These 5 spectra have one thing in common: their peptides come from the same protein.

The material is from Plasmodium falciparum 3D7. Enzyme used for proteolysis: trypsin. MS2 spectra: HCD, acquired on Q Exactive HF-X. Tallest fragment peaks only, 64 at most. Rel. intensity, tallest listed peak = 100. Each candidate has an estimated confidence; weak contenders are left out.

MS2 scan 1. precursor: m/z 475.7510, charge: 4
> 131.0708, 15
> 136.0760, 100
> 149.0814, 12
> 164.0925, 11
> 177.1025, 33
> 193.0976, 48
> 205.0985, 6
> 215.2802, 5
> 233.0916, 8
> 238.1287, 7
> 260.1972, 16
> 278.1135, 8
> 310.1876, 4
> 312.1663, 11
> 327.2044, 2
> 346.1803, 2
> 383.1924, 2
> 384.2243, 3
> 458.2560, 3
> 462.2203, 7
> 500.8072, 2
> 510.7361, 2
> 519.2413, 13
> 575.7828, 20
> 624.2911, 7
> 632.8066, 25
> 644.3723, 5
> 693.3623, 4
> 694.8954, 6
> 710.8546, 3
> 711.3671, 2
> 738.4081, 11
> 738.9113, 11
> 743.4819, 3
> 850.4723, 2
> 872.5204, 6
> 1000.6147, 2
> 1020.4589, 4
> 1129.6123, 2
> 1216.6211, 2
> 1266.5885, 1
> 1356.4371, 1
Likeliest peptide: GYGFSTSAEKEIVRDIK 0.99
Fragment ions:
260.1972 y2
743.4819 y6
872.5204 y7
1000.6147 y8
500.8072 y8²⁺
644.3723 y11²⁺
694.8954 y12²⁺
738.4081 y13²⁺
278.1135 b3
193.0976 a2
177.1025 int. GF-CO
205.0985 int. GF
136.0760 imm Y
738.9113 y13²⁺+i

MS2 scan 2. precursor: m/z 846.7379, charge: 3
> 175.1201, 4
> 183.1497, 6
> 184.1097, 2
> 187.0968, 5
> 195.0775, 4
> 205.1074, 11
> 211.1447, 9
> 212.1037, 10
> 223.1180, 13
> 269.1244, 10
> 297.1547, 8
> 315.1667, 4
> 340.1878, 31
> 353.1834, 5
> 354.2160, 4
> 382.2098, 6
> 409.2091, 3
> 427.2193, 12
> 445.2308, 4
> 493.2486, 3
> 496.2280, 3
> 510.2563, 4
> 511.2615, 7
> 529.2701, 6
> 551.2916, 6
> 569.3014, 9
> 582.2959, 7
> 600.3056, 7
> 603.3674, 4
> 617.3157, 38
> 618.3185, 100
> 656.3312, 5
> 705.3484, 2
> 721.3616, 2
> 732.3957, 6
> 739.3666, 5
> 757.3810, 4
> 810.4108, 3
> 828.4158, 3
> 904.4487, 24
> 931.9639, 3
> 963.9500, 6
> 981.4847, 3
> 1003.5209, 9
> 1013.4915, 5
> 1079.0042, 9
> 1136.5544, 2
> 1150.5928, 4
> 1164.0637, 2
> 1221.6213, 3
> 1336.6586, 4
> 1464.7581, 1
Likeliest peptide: NPGIMVGM(ox)EEKDAFVGDEAQTKR 0.99
Fragment ions:
175.1201 y1
603.3674 y5
732.3957 y6
904.4487 y8
1003.5209 y9
1150.5928 y10
1221.6213 y11
1336.6586 y12
1464.7581 y13
963.9500 y17²⁺
1013.4915 y18²⁺
1079.0042 y19²⁺
1164.0637 y21²⁺
212.1037 b2
269.1244 b3
382.2098 b4
493.2486 y9-H2O²⁺
981.4847 y18-CH4SO²⁺
195.0775 b2-NH3
496.2280 b5-NH3
184.1097 a2
354.2160 a4
315.1667 int. KDA

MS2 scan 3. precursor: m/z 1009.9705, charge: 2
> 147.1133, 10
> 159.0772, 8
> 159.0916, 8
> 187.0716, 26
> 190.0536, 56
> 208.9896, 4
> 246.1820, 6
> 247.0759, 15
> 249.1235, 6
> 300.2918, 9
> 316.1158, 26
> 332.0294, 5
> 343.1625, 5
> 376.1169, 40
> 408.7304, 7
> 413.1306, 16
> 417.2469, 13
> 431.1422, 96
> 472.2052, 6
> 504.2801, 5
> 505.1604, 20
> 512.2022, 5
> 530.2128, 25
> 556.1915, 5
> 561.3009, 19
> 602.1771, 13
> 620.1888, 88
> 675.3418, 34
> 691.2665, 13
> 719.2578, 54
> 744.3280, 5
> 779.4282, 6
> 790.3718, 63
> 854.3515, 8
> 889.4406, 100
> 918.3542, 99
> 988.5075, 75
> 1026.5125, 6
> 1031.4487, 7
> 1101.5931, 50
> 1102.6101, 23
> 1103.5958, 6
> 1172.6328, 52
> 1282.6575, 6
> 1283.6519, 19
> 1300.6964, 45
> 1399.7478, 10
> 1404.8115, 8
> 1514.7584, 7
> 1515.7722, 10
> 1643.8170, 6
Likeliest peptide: (ac)-M(ox)GEEDVQALVVDNGSGNVK 0.99
Fragment ions:
147.1133 y1
246.1820 y2
417.2469 y4
504.2801 y5
561.3009 y6
675.3418 y7
790.3718 y8
889.4406 y9
988.5075 y10
1101.5931 y11
1172.6328 y12
1300.6964 y13
1399.7478 y14
1643.8170 y16
190.0536 b1
247.0759 b2
376.1169 b3
505.1604 b4
620.1888 b5
719.2578 b6
918.3542 b8
1283.6519 y13-NH3
556.1915 b5-CH4SO
602.1771 b5-H2O
854.3515 b8-CH4SO
691.2665 a6
159.0772 int. GE-CO
187.0716 int. GE
316.1158 int. GEE
343.1625 int. DVQ
431.1422 int. GEED
472.2052 int. EDVQ

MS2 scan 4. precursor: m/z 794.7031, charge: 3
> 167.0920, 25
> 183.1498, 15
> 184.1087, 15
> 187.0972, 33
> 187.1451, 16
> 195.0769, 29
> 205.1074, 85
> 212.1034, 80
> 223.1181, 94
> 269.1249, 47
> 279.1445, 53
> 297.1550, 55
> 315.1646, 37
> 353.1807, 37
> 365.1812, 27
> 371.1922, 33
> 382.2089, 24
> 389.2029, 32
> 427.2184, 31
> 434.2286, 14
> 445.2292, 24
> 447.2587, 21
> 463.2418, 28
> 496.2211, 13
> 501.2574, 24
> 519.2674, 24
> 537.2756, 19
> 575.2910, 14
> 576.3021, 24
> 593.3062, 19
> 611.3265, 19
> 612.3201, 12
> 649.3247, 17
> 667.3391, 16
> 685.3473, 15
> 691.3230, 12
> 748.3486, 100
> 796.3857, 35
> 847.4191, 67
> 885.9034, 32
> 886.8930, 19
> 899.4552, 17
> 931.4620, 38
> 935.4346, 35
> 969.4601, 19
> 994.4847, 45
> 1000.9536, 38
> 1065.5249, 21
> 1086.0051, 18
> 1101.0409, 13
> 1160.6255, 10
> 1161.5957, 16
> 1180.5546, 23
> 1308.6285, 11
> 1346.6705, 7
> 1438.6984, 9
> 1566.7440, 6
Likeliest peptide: NPGIMVGM(ox)EEKDAFVGDEAQTK 0.99
Fragment ions:
447.2587 y4
576.3021 y5
691.3230 y6
748.3486 y7
847.4191 y8
994.4847 y9
1065.5249 y10
1180.5546 y11
1566.7440 y14
885.9034 y16²⁺
935.4346 y17²⁺
1000.9536 y18²⁺
1086.0051 y20²⁺
212.1034 b2
269.1249 b3
382.2089 b4
612.3201 b6
195.0769 b2-NH3
365.1812 b4-NH3
496.2211 b5-NH3
184.1087 a2
315.1646 int. KDA

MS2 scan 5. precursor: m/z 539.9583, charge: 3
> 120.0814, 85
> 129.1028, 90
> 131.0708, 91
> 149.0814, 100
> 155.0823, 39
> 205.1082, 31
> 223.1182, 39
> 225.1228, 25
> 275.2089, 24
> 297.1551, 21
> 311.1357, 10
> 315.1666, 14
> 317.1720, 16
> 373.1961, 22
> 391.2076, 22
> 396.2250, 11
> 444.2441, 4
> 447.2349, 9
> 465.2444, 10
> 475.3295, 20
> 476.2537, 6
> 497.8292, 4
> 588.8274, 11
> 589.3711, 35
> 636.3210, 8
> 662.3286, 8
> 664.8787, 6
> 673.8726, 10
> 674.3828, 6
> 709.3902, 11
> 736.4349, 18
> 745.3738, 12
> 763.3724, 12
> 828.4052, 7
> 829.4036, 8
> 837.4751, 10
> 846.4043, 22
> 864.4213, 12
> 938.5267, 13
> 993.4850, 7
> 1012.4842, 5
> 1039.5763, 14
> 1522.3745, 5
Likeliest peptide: EAAGIHTTTFNSIKK 0.99
Fragment ions:
275.2089 y2
475.3295 y4
589.3711 y5
736.4349 y6
837.4751 y7
938.5267 y8
1039.5763 y9
588.8274 y10²⁺
673.8726 y12²⁺
709.3902 y13²⁺
129.1028 y1-H2O
664.8787 y12-H2O²⁺
311.1357 b4-H2O
662.3286 b7-H2O
763.3724 b8-H2O
864.4213 b9-H2O
297.1551 int. NSI-H2O
315.1666 int. NSI
120.0814 imm F

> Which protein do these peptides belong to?
Actin-1 (ACT1, Q8I4X0).

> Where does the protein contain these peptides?
MGEEDVQALVVDNGSGNVK (1-19), NPGIMVGMEEKDAFVGDEAQTK (41-62), NPGIMVGMEEKDAFVGDEAQTKR (41-63), GYGFSTSAEKEIVRDIK (198-214), EAAGIHTTTFNSIKK (271-285).

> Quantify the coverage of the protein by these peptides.
20%, that is 74 of 376 residues.